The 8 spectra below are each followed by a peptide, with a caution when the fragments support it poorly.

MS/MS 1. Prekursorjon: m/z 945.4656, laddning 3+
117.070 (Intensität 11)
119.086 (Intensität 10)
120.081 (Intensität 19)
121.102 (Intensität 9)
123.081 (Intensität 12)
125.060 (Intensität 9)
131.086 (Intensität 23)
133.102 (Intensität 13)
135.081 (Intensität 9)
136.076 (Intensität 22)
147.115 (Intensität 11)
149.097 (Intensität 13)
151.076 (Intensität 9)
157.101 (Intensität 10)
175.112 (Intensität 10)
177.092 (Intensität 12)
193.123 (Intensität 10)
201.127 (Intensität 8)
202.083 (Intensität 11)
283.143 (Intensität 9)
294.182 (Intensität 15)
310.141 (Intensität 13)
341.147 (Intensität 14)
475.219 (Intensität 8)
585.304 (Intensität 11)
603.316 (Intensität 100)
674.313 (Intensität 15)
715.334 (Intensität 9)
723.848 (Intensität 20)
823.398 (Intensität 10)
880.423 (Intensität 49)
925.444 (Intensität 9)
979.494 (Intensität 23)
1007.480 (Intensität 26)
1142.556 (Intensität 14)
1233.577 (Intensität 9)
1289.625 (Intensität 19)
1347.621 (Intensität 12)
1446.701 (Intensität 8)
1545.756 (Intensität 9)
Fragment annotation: 147.115 (y1 +K); 294.182 (y2 +F); 603.316 (y5 +PPD); 823.398 (y7 +GY); 880.423 (y8 +G); 979.494 (y9 +V); 1142.556 (y10 +Y); 1289.625 (y11 +F); 202.083 (b2 +NS); 1007.480 (b9); 1233.577 (b11 +PE); 1347.621 (b12 +N); 1446.701 (b13 +V); 1545.756 (b14 +V); 585.304 (y5-H2O); 310.141 (int. PPD); 341.147 (int. PEN); 120.081 (imm(F)); 136.076 (imm(Y))
Likeliest peptide: NSNTLLNLDPENVVFYVGGYPPDFK with a sodium ion in place of a proton (+21.982 Da); the site is not settled
Reliability: probable

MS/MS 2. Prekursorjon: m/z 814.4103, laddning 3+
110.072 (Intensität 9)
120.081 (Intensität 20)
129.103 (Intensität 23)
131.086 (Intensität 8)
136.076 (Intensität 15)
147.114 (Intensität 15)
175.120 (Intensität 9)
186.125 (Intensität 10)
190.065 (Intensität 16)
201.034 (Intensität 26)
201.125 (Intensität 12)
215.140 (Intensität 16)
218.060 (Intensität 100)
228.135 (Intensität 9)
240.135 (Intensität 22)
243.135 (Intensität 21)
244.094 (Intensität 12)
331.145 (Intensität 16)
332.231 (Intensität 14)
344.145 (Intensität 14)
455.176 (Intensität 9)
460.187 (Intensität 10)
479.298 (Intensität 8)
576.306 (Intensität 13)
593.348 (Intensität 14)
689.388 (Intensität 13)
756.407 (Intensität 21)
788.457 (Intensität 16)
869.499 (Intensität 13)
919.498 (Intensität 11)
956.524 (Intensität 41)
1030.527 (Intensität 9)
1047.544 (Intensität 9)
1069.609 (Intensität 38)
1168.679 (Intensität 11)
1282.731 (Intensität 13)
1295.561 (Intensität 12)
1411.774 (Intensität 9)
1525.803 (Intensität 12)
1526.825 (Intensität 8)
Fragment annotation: 147.114 (y1 +K); 332.231 (y2 +K(cam)); 479.298 (y3 +F); 593.348 (y4 +N); 756.407 (y5 +Y); 869.499 (y6 +L); 956.524 (y7 +S); 1069.609 (y8 +L); 1168.679 (y9 +V); 1282.731 (y10 +N); 1411.774 (y11 +E); 1525.803 (y12 +N); 218.060 (b2 +GC(cam)); 331.145 (b3 +I); 460.187 (b4 +E); 129.103 (y1-H2O); 190.065 (a2); 201.125 (int. LS); 215.140 (int. IE-CO); 228.135 (int. LN); 243.135 (int. IE); 244.094 (int. NE); 344.145 (int. LDD); 120.081 (imm(F)); 136.076 (imm(Y))
Likeliest peptide: GC(cam)IELDDLNENVLSLYNFK(cam)K
Reliability: probable
Bond coverage: 15 of 19
Order not shown by the fragments: G1-C2, L5-L8

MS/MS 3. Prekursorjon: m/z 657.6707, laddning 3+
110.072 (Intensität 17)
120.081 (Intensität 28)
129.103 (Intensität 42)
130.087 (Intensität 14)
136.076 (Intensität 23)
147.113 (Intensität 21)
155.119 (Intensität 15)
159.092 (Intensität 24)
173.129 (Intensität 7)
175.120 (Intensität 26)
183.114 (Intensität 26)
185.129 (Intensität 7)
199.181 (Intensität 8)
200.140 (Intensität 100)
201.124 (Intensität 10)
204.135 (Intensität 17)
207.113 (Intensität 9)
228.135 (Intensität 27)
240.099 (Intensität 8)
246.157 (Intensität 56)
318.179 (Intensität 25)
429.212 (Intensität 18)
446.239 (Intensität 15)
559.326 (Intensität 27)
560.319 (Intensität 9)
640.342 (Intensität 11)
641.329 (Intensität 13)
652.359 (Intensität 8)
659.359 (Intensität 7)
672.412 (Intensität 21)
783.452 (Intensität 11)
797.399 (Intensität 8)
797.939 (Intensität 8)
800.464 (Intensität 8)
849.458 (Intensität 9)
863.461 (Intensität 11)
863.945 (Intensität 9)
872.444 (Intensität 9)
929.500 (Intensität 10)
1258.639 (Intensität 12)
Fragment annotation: 147.113 (y1 +K); 204.135 (y2 +G); 318.179 (y3 +N); 446.239 (y4 +Q); 559.326 (y5 +L); 672.412 (y6 +L); 800.464 (y7 +Q); 929.500 (y8 +Q(deam)); 1258.639 (y11 +EEA); 872.444 (y15^2); 228.135 (b2 +NL); 129.103 (y1-H2O); 130.087 (y1-NH3); 429.212 (y4-NH3); 783.452 (y7-NH3); 200.140 (a2); 159.092 (imm(W))
Likeliest peptide: NLGNWKEEAQ(deam)QLLQNGK
Reliability: probable
Runners-up: NLGN(deam)WKEEAQQLLQNGK (outside chance)
Bond coverage: 10 of 16
Order not shown by the fragments: N1-L2, G3-K6, E7-A9

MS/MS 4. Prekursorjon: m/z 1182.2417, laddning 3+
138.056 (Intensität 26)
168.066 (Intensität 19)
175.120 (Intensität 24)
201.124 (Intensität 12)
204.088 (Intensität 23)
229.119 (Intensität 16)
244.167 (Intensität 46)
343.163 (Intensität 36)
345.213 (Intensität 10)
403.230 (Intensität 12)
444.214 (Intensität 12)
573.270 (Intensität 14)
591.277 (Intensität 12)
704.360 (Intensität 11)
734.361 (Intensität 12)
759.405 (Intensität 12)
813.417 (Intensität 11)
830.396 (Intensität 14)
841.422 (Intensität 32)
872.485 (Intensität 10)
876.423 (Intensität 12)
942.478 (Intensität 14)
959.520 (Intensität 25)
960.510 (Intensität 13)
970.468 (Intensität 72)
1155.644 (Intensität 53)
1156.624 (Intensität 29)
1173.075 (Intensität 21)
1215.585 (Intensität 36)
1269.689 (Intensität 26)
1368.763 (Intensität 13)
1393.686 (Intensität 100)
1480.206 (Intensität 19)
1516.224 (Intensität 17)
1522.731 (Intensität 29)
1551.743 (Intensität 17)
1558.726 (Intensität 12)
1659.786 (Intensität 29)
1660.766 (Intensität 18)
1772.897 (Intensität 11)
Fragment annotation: 175.120 (y1 +R); 403.230 (y3 +LD); 759.405 (y6 +QLD); 872.485 (y7 +L); 959.520 (y8 +S); 1155.644 (y10 +PV); 1269.689 (y11 +N); 1368.763 (y12 +V); 1516.224 (y26^2); 1551.743 (y27^2 +A); 229.119 (b2 +VE); 343.163 (b3 +N); 201.124 (a2)
Likeliest peptide: VENVASSSGPM(ox)RWWQSQNDVNPVSLQLDLDR isolated at M+1
Reliability: outside chance
Runners-up: VENVASSSGPMRW(ox)WQSQNDVNPVSLQLDLDR isolated at M+1 (outside chance); VENVASSSGPMRWW(ox)QSQNDVNPVSLQLDLDR isolated at M+1 (outside chance)

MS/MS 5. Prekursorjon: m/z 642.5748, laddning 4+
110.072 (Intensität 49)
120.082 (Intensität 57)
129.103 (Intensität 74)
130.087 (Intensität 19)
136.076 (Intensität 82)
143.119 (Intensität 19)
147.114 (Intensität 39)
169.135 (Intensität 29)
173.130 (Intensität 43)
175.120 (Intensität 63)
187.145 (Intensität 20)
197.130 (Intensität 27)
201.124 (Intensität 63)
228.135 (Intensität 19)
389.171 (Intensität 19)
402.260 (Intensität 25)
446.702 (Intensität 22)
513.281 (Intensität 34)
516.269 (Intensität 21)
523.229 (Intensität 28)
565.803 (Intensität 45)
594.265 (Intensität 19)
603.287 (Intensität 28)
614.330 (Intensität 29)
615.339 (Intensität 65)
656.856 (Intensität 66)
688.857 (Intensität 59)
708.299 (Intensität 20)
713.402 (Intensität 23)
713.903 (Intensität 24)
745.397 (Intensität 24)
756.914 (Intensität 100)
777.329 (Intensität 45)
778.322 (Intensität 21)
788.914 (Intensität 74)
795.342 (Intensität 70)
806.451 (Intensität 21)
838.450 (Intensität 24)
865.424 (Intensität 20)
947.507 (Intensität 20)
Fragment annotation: 175.120 (y1 +R); 402.260 (y3 +AR); 516.269 (y9^2); 565.803 (y10^2 +V); 615.339 (y11^2 +V); 688.857 (y12^2 +M(ox)); 745.397 (y13^2 +I); 788.914 (y14^2 +S); 838.450 (y15^2 +V); 523.229 (b5); 594.265 (b6 +A); 795.342 (b8 +NS); 446.702 (b9^2 +P); 656.856 (y12-CH4SO^2); 713.402 (y13-CH4SO^2); 756.914 (y14-CH4SO^2); 806.451 (y15-CH4SO^2); 777.329 (b8-H2O); 778.322 (b8-NH3); 389.171 (b8-H2O^2); 169.135 (int. PV-CO); 173.130 (int. SI-CO); 197.130 (int. PV); 201.124 (int. SI); 228.135 (int. VQ); 110.072 (imm(H)); 713.903 (y13-CH4SO^2 iso1)
Likeliest peptide: N(deam)GNHVANSPVSIM(ox)VVQSEIGDARR
Reliability: favoured
Runners-up: NGN(deam)HVANSPVSIM(ox)VVQSEIGDARR (outside chance)

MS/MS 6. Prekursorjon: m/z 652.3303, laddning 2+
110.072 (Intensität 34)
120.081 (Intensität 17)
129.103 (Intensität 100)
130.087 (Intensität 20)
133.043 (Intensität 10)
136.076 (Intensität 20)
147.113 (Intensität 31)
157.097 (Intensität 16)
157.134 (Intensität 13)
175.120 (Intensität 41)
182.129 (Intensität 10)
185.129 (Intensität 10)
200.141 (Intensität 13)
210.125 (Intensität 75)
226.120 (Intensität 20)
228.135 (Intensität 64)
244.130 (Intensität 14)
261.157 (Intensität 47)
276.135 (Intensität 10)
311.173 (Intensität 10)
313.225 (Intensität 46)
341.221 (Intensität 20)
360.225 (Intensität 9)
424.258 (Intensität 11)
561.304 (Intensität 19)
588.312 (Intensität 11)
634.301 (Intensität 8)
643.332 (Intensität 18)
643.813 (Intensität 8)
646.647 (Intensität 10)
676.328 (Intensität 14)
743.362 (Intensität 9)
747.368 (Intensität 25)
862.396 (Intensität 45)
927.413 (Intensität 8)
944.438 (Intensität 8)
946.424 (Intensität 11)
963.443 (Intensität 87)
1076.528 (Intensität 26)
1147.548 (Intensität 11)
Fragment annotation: 147.113 (y1 +K); 261.157 (y2 +N); 360.225 (y3 +V); 561.304 (y5 +NS); 676.328 (y6 +D); 747.368 (y7 +A); 862.396 (y8 +D); 963.443 (y9 +T); 1076.528 (y10 +L); 157.097 (b1 +(fo)-K); 228.135 (b2 +A); 341.221 (b3 +L); 743.362 (b7); 944.438 (b9 +NS); 130.087 (y1-NH3); 244.130 (y2-NH3); 946.424 (y9-NH3); 210.125 (b2-H2O); 424.258 (b4-H2O); 927.413 (b9-NH3); 129.103 (a1); 200.141 (a2); 313.225 (a3); 643.332 (precursor-H2O^2); 643.813 (precursor-NH3^2); 157.134 (int. AL-CO); 185.129 (int. AL)
Likeliest peptide: (fo)-KALTDADNSVNK
Reliability: probable
Bond coverage: 10 of 11
Order not shown by the fragments: N8-S9

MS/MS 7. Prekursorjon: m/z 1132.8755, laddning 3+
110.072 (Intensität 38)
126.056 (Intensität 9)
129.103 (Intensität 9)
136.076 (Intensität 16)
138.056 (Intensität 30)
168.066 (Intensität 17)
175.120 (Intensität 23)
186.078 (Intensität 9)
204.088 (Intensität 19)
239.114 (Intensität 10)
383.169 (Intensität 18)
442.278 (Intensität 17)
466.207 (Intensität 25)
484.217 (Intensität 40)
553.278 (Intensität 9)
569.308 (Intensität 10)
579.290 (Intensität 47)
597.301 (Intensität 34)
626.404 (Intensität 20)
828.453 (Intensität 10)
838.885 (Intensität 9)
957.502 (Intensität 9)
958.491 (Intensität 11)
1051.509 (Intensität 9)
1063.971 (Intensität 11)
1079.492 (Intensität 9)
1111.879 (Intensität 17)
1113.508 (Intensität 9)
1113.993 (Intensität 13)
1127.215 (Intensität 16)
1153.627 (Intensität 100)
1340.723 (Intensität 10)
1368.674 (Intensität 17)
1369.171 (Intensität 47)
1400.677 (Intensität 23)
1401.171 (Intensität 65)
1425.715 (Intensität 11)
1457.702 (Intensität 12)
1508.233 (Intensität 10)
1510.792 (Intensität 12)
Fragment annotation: 175.120 (y1 +R); 442.278 (y4 +PVA); 626.404 (y6 +IA); 828.453 (y8 +SD); 957.502 (y9 +E); 1153.627 (y11 +PV); 383.169 (b4); 484.217 (b5 +T); 597.301 (b6 +L); 466.207 (b5-H2O); 579.290 (b6-H2O); 569.308 (a6); 239.114 (int. TH); 110.072 (imm(H))
Likeliest peptide: SGTHTLPVEQGDMQGHFSM(ox)SVPVESDIAPVAR isolated at M+1
Reliability: uncertain
Runners-up: SGTHTLPVEQ(deam)GDMQGHFSM(ox)SVPVESDIAPVAR (outside chance); SGTHTLPVEQ(deam)GDM(ox)QGHFSMSVPVESDIAPVAR (outside chance)

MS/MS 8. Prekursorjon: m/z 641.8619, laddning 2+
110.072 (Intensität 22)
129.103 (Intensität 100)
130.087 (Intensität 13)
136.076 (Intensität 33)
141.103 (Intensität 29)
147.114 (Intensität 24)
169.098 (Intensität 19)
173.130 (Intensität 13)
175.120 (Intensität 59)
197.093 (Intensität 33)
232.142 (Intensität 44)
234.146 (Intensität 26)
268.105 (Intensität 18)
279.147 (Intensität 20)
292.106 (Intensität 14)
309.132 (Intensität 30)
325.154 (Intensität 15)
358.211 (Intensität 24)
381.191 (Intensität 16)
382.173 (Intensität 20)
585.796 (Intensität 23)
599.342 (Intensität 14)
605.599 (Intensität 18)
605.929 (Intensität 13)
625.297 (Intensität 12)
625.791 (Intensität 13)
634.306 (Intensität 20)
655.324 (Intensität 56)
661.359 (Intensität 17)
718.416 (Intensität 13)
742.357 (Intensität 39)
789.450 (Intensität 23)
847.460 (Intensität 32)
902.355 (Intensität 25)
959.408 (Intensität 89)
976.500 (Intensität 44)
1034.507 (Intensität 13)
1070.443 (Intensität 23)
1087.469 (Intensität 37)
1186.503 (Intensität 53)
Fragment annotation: 147.114 (y1 +K); 234.146 (y2 +S); 661.359 (y6); 789.450 (y7 +K); 268.105 (b2 +NH(ox)); 381.191 (b3 +I); 129.103 (y1-H2O); 130.087 (y1-NH3); 110.072 (imm(H))
Likeliest peptide: NH(ox)IIKDQLASK
Reliability: uncertain

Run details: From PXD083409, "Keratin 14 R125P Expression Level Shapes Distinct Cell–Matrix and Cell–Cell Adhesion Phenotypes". The sample material stems from Homo sapiens. The study asks how the expression level of the dominant keratin 14 R125P mutation, which causes epidermolysis bullosa simplex, reshapes the adhesome and matrisome. Integrin adhesion complexes were isolated from isogenic human keratinocyte lines expressing defined ratios of wild-type and mutant K14 and quantified by label-free spectral-count proteomics. The digestion used trypsin. Spectrometer: Q Exactive HF.